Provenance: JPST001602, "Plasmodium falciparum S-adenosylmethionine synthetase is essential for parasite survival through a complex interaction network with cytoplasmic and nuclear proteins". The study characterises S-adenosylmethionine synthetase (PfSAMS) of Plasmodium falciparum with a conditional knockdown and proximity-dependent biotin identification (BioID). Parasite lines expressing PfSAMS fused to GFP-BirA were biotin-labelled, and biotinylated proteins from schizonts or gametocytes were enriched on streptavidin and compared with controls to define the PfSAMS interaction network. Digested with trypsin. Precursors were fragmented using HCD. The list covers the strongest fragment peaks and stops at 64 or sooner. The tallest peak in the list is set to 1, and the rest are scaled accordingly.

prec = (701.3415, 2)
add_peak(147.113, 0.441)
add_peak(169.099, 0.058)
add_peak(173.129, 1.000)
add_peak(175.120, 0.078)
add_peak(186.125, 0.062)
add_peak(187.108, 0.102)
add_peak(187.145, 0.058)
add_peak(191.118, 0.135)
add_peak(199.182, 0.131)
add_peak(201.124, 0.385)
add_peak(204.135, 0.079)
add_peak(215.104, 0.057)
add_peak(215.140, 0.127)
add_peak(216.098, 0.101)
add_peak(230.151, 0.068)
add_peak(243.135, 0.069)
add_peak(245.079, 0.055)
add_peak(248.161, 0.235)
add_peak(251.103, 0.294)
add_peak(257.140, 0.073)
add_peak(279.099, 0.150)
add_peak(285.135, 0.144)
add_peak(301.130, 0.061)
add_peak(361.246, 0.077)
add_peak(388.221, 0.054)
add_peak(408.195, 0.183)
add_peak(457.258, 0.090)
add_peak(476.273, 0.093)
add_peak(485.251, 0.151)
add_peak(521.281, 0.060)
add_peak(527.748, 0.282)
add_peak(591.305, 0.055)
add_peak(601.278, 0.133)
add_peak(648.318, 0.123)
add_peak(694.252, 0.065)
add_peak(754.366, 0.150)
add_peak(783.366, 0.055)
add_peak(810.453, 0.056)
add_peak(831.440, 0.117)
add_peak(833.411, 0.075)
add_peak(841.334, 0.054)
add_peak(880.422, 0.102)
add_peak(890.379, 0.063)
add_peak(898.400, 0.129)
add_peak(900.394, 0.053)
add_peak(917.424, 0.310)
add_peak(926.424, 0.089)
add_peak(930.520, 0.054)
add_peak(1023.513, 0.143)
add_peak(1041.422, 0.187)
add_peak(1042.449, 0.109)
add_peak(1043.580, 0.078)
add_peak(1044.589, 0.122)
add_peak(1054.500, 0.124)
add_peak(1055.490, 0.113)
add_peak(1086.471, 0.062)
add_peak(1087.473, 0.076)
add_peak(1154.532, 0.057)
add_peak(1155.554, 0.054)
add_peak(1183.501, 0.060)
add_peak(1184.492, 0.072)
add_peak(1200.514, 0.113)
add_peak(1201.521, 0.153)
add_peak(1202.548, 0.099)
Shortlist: {"SLFHYYDDLTK": 0.99}
Mods: none
Chemical formula: C66H92N14O20
Theoretical neutral mass: 1400.6612 Da
Precursor mass error: +5.1 ppm
Share of listed intensity explained: 60%
Bond coverage: 9 of 10
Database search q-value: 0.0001
Order taken from the database: S1-L2
Marked peaks:
- y1+, 147.113
- a2+, 173.129
- int. LT-CO, 187.145
- b2+, 201.124
- int. LT, 215.140
- y2-H2O+, 230.151
- y2+, 248.161
- int. YD-CO, 251.103
- int. FH-CO, 257.140
- int. YD, 279.099
- int. FH, 285.135
- int. HY, 301.130
- y3+, 361.246
- a4+, 457.258
- y4+, 476.273
- b4+, 485.251
- y8++, 527.748
- y5+, 591.305
- y9++, 601.278
- b5+, 648.318
- y6+, 754.366
- y7-NH3+, 900.394
- y7+, 917.424
- b8+, 1041.422
- y8+, 1054.500
- b9+, 1154.532